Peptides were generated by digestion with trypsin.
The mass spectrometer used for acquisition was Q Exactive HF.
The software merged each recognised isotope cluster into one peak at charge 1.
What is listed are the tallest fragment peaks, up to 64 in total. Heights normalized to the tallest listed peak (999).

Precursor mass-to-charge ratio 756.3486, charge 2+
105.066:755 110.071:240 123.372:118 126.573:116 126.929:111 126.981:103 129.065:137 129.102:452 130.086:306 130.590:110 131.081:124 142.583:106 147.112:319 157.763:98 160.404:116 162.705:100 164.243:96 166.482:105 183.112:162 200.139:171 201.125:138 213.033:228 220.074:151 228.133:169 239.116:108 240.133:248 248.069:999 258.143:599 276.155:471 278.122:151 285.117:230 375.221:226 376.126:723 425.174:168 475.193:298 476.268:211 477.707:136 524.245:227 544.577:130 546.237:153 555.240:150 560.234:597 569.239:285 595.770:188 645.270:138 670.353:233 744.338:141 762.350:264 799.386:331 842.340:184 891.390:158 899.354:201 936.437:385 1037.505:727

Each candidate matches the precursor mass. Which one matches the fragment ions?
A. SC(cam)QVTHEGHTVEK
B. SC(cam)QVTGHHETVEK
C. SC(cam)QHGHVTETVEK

Chosen: A (SC(cam)QVTHEGHTVEK).

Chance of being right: 0.99
Peak assignments:
mz,ion
110.071,imm H
129.102,y1-H2O
130.086,y1-NH3
147.112,y1
200.139,int(QV-CO)
220.074,a2
228.133,int(QV)
248.069,b2
258.143,y2-H2O
276.155,y2
375.221,y3
376.126,b3
425.174,int(THEG)
475.193,b4
476.268,y4
560.234,b10-H2O^2+
569.239,b10^2+
670.353,y6
799.386,y7
842.340,b7
899.354,b8
936.437,y8
1037.505,y9